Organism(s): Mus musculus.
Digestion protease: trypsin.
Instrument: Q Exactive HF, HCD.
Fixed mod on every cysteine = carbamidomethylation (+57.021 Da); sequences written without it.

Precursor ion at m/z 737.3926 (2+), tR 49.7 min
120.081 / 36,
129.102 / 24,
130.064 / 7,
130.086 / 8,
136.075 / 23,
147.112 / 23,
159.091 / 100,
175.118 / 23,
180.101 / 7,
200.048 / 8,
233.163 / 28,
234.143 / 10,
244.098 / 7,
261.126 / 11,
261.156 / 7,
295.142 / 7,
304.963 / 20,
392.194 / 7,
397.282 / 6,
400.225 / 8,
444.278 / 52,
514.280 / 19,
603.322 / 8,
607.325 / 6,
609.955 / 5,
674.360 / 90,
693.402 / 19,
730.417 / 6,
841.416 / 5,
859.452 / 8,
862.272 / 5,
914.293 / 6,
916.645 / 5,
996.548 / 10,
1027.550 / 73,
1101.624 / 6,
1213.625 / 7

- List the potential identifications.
  FLWPAETTKPQR - very high, 99%

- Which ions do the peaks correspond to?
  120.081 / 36 Imm-F,
129.102 / 24 ?,
130.064 / 7 ?,
130.086 / 8 ?,
136.075 / 23 ?,
147.112 / 23 ?,
159.091 / 100 Imm-W,
175.118 / 23 y_1,
180.101 / 7 ?,
200.048 / 8 ?,
233.163 / 28 a_2,
234.143 / 10 ?,
244.098 / 7 ?,
261.126 / 11 ?,
261.156 / 7 b_2,
295.142 / 7 ?,
304.963 / 20 ?,
392.194 / 7 ?,
397.282 / 6 ?,
400.225 / 8 y_3,
444.278 / 52 ?,
514.280 / 19 y_9^2,
603.322 / 8 ?,
607.325 / 6 y_10^2,
609.955 / 5 ?,
674.360 / 90 ?,
693.402 / 19 ?,
730.417 / 6 y_6,
841.416 / 5 ?,
859.452 / 8 y_7,
862.272 / 5 ?,
914.293 / 6 ?,
916.645 / 5 ?,
996.548 / 10 ?,
1027.550 / 73 y_9,
1101.624 / 6 ?,
1213.625 / 7 y_10

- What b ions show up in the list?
  b2.

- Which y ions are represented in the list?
  y1, y3, y6, y7, y9 and y10.

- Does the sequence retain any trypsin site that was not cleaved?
  Missed sites: 0.

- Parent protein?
  Mitochondrial mRNA pseudouridine synthase Rpusd3 (Rpusd3, Q14AI6), residues 269 to 280.